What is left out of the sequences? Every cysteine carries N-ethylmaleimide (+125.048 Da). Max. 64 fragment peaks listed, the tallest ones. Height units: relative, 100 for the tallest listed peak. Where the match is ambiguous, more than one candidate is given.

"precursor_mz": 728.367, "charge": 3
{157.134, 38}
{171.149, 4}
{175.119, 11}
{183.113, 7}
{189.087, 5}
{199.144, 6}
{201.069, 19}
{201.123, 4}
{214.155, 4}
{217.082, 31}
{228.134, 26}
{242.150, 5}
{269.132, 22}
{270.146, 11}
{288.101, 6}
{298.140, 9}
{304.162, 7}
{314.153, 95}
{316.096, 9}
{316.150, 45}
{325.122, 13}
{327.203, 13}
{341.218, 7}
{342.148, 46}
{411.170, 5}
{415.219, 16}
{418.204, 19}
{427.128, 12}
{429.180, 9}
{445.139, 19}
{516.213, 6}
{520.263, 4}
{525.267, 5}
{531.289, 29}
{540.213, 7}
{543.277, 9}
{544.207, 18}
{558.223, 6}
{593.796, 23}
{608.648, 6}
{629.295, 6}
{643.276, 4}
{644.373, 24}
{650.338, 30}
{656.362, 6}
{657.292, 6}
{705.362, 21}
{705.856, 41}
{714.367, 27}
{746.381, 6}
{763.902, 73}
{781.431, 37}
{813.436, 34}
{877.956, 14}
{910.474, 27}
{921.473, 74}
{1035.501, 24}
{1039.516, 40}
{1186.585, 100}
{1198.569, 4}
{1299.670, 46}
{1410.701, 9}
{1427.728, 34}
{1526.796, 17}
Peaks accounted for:
y1: 175.119
y2: 304.162
y3: 418.204
y4: 531.289
y5: 644.373
y6: 781.431
y7: 910.474
y8: 1039.516
y8²⁺: 520.263
y9: 1186.585
y9²⁺: 593.796
y10: 1299.670
y10²⁺: 650.338
y11: 1427.728
y11²⁺: 714.367
y12: 1526.796
y12²⁺: 763.902
y13²⁺: 813.436
y14²⁺: 877.956
y15²⁺: 921.473
y16²⁺: 1035.501
b2: 342.148
b3: 429.180
b4: 558.223
b5: 657.292
y11-NH3: 1410.701
y11-H2O²⁺: 705.362
y11-NH3²⁺: 705.856
b3-H2O: 411.170
b4-H2O: 540.213
a2: 314.153
a5: 629.295
internal VV-CO: 171.149
internal SE-CO: 189.087
internal VV: 199.144
internal QI-CO: 214.155
internal SE: 217.082
internal VQ: 228.134
internal QI: 242.150
internal CS-CO: 288.101
internal SEV-H2O: 298.140
internal CS: 316.096
internal SEV: 316.150
internal VVQ: 327.203
internal VQI: 341.218
internal SEVV: 415.219
internal CSE-H2O: 427.128
internal CSE: 445.139
internal CSEV: 544.207
Candidate: LCSEVVQIFEEHLLNER (almost certain)
Modified residues: only the fixed ones
Elemental formula: C96H151N25O31S
Monoisotopic mass: 2182.0729 Da
Bonds covered: 16 of 16
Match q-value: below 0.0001
Source protein: Tubulin-specific chaperone D (Tbcd, Q9VQ78)
Taxon: Drosophila melanogaster

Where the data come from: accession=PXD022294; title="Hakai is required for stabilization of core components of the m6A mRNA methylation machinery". Sample: Drosophila melanogaster. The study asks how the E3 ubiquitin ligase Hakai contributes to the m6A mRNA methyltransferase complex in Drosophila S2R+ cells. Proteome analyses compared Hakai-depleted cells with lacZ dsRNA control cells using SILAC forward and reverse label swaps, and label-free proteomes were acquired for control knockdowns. Sample details: strain: S2R+; material: cells; genotype: control knockdown (lacZ dsRNA). The proteins were cleaved with trypsin. MS/MS on Q Exactive Plus, fragmentation by HCD.